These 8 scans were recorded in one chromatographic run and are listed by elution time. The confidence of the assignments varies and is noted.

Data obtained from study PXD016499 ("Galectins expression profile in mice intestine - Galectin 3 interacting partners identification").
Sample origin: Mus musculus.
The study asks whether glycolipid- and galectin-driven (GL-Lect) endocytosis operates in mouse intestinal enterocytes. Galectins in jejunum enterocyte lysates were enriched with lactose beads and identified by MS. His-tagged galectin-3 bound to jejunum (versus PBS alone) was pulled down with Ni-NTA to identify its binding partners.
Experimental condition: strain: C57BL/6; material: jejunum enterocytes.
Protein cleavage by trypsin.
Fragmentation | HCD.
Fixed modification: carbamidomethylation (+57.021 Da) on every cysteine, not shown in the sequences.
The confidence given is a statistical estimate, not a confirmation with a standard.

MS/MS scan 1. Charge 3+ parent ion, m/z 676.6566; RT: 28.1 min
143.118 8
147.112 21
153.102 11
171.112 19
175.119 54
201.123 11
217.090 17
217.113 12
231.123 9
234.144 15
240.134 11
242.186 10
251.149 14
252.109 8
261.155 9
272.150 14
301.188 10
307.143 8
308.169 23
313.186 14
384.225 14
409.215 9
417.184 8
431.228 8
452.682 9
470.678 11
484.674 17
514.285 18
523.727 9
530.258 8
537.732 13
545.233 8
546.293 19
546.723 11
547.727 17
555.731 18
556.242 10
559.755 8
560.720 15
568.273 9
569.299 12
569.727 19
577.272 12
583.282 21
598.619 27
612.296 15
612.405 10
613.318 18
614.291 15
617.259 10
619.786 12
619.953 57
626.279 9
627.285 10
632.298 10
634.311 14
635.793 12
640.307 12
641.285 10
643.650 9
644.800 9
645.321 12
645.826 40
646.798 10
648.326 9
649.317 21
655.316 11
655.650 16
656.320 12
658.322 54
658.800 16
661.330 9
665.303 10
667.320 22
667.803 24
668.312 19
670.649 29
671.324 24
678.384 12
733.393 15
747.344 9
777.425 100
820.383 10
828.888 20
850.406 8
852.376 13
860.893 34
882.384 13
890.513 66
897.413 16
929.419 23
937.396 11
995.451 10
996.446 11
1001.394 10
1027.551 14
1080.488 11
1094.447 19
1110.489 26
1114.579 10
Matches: {"[Acetyl]-KHNNCM[Oxidation]ASHLTPAVYAR": "highly likely, 90%"}
PTMs: acetylation on the N-terminus and oxidation on M6
Chemical formula: C85H134N28O26S2
Explained intensity: 40%
Measured neutral mass: 2026.948 Da
Order not shown by the fragments: N3-A7, T11-V14, Y15-A16
Annotated peaks: {"y_7": 777.425, "y_8": 890.513, "y_16³⁺": 619.953, "y_1": 175.119, "y_12-NH3²⁺": 658.322, "y_15²⁺": 860.893, "precursor-H2O³⁺": 670.649, "b_11-H2O²⁺": 667.803, "b_2": 308.169, "y_16²⁺": 929.419, "b_9²⁺": 569.727, "b_1": 171.112, "y_9²⁺": 514.285, "precursor-CH4SO³⁺ M+1": 655.650, "b_9-H2O²⁺": 560.720, "y_9": 1027.551, "y_15-NH3²⁺": 852.376, "precursor-CH4SO³⁺": 655.316, "b_8-CH4SO": 937.396, "b_8": 1001.394, "y_10": 1114.579, "b_10-H2O²⁺": 617.259, "y_3": 409.215, "b_10²⁺": 626.279, "a_1": 143.118, "PAVY internal": 431.228}

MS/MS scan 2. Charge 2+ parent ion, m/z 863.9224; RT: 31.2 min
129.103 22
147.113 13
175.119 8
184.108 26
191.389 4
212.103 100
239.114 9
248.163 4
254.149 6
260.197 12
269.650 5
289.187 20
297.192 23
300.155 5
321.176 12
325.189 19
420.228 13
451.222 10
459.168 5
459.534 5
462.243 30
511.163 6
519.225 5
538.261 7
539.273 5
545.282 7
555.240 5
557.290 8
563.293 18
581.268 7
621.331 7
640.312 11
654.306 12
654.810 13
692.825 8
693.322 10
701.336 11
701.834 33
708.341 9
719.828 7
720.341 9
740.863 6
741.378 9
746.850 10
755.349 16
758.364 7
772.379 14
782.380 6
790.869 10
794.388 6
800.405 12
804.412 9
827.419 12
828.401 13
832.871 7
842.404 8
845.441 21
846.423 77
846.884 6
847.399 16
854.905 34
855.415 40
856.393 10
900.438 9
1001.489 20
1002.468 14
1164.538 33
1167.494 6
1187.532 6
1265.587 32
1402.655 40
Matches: {"[Delta:H(2)C(2)]-NAIHTYTQAGSHMAAK": "highly likely, 90%"}
PTMs: an acetaldehyde adduct on the N-terminus
Explained intensity: 65%
Measured neutral mass: 1725.830 Da
Order not shown by the fragments: N1-A2, G10-S11
Annotated peaks: {"b_2": 212.103, "precursor-NH3²⁺": 855.415, "y_13": 1402.655, "precursor-H2O²⁺": 854.905, "y_13²⁺": 701.834, "y_11": 1164.538, "y_12": 1265.587, "b_4": 462.243, "a_2": 184.108, "a_3": 297.192, "y_1-H2O": 129.103, "y_10": 1001.489, "y_3": 289.187, "b_3": 325.189, "b_5": 563.293, "b_14²⁺": 755.349, "y_8": 772.379, "y_4": 420.228, "y_1": 147.113, "b_12²⁺ M+1": 654.810, "b_7": 827.419, "b_12²⁺": 654.306, "y_7": 701.336, "b_14-NH3²⁺": 746.850, "b_15²⁺": 790.869, "y_13-NH3²⁺": 693.322, "y_9": 900.438, "HT internal": 239.114, "b_6-H2O": 708.341, "y_13-H2O²⁺": 692.825, "y_5": 557.290, "b_13²⁺": 719.828, "y_14²⁺": 758.364, "b_5-H2O": 545.282}

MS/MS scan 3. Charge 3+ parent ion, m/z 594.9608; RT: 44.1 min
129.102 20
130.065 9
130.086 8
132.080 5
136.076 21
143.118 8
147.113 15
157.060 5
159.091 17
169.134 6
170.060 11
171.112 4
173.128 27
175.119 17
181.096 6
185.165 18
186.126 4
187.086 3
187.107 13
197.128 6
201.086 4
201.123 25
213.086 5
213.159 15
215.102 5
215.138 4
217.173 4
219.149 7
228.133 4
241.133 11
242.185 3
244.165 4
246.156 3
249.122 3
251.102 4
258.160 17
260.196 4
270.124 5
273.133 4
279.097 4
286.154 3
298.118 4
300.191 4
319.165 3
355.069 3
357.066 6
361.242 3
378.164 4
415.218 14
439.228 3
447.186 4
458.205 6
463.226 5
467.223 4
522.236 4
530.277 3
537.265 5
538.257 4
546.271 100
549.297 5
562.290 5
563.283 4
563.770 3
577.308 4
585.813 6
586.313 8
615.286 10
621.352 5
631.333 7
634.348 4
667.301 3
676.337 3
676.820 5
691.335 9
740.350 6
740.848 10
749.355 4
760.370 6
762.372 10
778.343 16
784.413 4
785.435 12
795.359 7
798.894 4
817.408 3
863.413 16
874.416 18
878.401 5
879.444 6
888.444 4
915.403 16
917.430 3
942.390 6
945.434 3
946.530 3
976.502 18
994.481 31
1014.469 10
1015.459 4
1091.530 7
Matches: no reliable match
Measured neutral mass: 1781.861 Da

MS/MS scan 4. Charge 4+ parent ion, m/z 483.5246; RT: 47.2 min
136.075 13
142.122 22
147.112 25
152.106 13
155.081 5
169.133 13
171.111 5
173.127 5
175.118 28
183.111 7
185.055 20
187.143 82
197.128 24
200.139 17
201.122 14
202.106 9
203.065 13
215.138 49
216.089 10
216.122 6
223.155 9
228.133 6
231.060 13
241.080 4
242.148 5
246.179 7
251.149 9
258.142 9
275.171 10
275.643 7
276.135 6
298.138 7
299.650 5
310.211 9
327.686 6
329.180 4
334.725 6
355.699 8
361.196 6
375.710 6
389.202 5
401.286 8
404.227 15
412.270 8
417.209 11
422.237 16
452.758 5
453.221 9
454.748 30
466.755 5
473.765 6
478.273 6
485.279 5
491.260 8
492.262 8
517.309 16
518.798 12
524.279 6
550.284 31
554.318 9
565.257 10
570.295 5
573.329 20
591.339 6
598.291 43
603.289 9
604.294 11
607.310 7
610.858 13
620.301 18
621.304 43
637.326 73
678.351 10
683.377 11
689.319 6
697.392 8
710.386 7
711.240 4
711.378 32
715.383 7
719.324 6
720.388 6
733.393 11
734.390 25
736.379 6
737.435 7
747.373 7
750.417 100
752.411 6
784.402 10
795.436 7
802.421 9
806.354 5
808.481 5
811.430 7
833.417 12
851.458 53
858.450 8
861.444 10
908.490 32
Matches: {"[Acetyl]-LRDNGLLAKPTHGDIIR": "about even, 55%", "other": "about even, 45%"}
Measured neutral mass: 1930.069 Da
Annotated peaks: {"b_5": 598.291, "b_6": 711.378, "y_8": 908.490, "y_8²⁺": 454.748, "y_1": 175.118, "y_5": 573.329, "b_7-NH3²⁺": 404.227, "y_11²⁺": 610.858, "y_9²⁺": 518.798, "a_6": 683.377, "y_10²⁺": 554.318, "y_6²⁺": 355.699, "y_3": 401.286, "y_7": 811.430, "y_6": 710.386, "b_5²⁺": 299.650, "a_5": 570.295}

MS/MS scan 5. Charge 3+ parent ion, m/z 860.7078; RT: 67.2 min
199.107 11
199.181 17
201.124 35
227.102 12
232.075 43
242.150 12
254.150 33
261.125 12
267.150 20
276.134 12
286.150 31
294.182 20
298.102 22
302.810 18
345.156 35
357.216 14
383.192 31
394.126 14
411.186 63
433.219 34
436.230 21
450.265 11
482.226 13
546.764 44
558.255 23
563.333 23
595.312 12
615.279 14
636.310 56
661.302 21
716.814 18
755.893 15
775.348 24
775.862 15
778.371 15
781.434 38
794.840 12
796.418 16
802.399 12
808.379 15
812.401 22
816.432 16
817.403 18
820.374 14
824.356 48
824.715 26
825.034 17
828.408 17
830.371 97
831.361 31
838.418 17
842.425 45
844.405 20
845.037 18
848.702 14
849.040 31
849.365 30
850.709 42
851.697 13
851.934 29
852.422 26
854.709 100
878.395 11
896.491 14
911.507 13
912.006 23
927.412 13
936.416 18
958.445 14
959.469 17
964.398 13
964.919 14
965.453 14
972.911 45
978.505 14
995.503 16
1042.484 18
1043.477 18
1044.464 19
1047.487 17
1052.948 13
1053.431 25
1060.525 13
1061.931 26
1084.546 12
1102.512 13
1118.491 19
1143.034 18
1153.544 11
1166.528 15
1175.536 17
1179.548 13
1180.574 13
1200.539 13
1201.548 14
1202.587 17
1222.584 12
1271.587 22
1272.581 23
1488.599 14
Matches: {"ACLISLGYDVENDRQGDAEFNR with a calcium ion in place of two protons (+37.947 Da) (unlocalised)": "about even, 40%", "other": "about even, 60%"}
Measured neutral mass: 2579.102 Da
Annotated peaks: {"precursor-H2O³⁺": 854.709, "y_5": 636.310, "b_17²⁺": 972.911, "y_9²⁺": 546.764, "b_2": 232.075, "b_3": 345.156, "y_18²⁺": 1061.931, "y_18-NH3²⁺": 1053.431, "y_3": 436.230, "y_11²⁺": 661.302, "y_19²⁺": 1118.491, "y_8": 936.416, "y_20-NH3²⁺": 1166.528, "b_13": 1488.599, "b_17-NH3²⁺": 964.398, "y_18-H2O²⁺": 1052.948}

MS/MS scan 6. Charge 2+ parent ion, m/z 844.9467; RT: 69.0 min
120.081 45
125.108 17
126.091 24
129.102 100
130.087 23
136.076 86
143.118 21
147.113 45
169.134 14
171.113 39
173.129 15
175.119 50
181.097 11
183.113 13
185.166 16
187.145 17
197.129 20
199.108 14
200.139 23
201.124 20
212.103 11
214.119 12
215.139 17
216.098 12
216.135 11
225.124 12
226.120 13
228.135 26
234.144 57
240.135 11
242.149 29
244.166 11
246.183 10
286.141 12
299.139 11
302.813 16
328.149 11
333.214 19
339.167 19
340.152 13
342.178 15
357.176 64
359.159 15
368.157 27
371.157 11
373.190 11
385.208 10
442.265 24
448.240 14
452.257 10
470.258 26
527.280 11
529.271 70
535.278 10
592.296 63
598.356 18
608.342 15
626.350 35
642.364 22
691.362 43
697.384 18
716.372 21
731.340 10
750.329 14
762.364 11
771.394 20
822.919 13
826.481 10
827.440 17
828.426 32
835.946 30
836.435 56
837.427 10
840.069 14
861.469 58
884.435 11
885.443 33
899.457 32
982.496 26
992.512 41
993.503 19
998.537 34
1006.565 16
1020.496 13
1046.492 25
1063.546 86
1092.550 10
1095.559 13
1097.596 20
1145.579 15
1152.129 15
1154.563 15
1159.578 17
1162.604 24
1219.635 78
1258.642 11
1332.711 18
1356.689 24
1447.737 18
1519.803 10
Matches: {"[Acetyl]-KADIGVAMGIVGSDVSK": "highly likely, 85%", "other": "less likely, 15%"}
PTMs: acetylation on the N-terminus
Chemical formula: C72H125N19O25S
Explained intensity: 57%
Measured neutral mass: 1687.879 Da
Order not shown by the fragments: none
Annotated peaks: {"y_1-H2O": 129.102, "y_11": 1063.546, "y_13": 1219.635, "b_3": 357.176, "y_6": 592.296, "y_9": 861.469, "y_2": 234.144, "precursor-NH3²⁺": 836.435, "y_1": 147.113, "y_7": 691.362, "y_10": 992.512, "b_1": 171.113, "b_6": 626.350, "b_10": 998.537, "b_9": 885.443, "b_8": 828.426, "precursor-H2O²⁺": 835.946, "b_2": 242.149, "GVA internal": 228.135, "b_4": 470.258, "a_4": 442.265, "b_14": 1356.689, "y_12": 1162.604, "y_1-NH3": 130.087, "a_1": 143.118, "b_11": 1097.596, "b_3-H2O": 339.167, "y_3": 333.214, "y_15": 1447.737, "a_6": 598.356, "y_14": 1332.711, "b_7": 697.384, "y_12-NH3": 1145.579, "VGSD internal": 359.159, "b_6-H2O": 608.342, "y_4": 448.240, "b_3-NH3": 340.152, "DIG internal": 286.141, "b_2-NH3": 225.124, "b_5": 527.280, "y_2-H2O": 216.135, "AMGI internal": 373.190, "y_5": 535.278, "DIGV internal": 385.208, "b_4-H2O": 452.257}

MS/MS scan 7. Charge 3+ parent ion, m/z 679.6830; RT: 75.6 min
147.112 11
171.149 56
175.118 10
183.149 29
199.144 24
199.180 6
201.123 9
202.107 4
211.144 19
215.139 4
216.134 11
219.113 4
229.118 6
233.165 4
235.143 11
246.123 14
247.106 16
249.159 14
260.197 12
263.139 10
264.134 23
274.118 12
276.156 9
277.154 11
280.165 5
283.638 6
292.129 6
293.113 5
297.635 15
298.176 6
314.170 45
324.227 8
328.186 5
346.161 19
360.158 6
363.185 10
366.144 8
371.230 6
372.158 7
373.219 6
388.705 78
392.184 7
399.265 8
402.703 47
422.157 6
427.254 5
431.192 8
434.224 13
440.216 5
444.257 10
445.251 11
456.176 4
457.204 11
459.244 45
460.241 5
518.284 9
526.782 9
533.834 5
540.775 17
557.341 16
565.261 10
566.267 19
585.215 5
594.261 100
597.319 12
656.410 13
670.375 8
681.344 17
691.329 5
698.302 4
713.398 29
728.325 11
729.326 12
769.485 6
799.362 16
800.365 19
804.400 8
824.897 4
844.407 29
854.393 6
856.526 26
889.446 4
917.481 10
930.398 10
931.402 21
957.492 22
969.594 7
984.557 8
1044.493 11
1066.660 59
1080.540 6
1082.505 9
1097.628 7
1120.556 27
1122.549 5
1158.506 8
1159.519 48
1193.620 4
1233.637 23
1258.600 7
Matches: {"[Acetyl]-REEHPLLYLYYEELK": "more likely than not, 70%", "other": "less likely, 30%"}
Measured neutral mass: 2036.027 Da
Annotated peaks: {"b_4": 594.261, "b_6²⁺": 402.703, "b_7²⁺": 459.244, "y_6": 844.407, "y_8": 1120.556, "y_9": 1233.637, "y_7": 957.492, "b_5²⁺": 346.161, "a_4": 566.267, "y_5": 681.344, "b_8²⁺": 540.775, "b_4²⁺": 297.635, "b_9²⁺": 597.319, "y_2": 260.197, "y_1": 147.112, "b_3": 457.204, "b_7": 917.481, "y_4": 518.284, "b_6": 804.400, "PLL internal": 324.227, "y_3-H2O": 371.230, "YEE internal": 422.157, "b_8": 1080.540, "YYEE internal": 585.215, "YLY internal": 440.216, "b_12²⁺": 824.897, "YYE internal": 456.176, "b_9": 1193.620}

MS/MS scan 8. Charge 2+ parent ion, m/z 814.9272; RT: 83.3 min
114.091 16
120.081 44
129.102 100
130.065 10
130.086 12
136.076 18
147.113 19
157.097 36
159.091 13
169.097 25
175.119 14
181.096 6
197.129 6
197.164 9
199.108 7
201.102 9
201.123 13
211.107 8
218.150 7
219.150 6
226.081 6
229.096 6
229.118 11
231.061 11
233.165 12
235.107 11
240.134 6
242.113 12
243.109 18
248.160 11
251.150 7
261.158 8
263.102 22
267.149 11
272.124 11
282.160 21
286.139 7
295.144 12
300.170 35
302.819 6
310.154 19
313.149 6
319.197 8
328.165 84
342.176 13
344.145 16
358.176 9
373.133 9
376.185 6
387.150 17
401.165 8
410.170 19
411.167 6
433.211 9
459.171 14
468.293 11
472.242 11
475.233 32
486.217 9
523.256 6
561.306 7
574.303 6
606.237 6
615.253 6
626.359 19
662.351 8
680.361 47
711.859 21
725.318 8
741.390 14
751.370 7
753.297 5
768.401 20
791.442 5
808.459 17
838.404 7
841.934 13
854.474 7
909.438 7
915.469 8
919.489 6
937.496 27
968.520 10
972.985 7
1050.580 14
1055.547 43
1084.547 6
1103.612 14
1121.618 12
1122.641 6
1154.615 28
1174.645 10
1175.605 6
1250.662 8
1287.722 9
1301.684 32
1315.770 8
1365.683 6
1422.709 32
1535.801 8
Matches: {"[Acetyl]-VWFVSNIDGTHIAK": "highly likely, 85%", "other": "less likely, 15%"}
PTMs: acetylation on the N-terminus
Chemical formula: C76H113N19O21
Explained intensity: 39%
Measured neutral mass: 1627.840 Da
Order not shown by the fragments: V1-W2, G9-T10, H11-I12
Annotated peaks: {"y_1-H2O": 129.102, "b_2": 328.165, "imm. F": 120.081, "y_10": 1055.547, "a_2": 300.170, "b_3": 475.233, "y_12": 1301.684, "y_11": 1154.615, "b_2-H2O": 310.154, "y_6": 626.359, "y_1": 147.113, "a_1": 114.091, "y_7": 741.390, "y_2-NH3": 201.123, "imm. W": 159.091, "y_1-NH3": 130.086, "y_4": 468.293, "y_9": 968.520, "IDG internal": 286.139, "y_2": 218.150, "y_8": 854.474, "b_4": 574.303}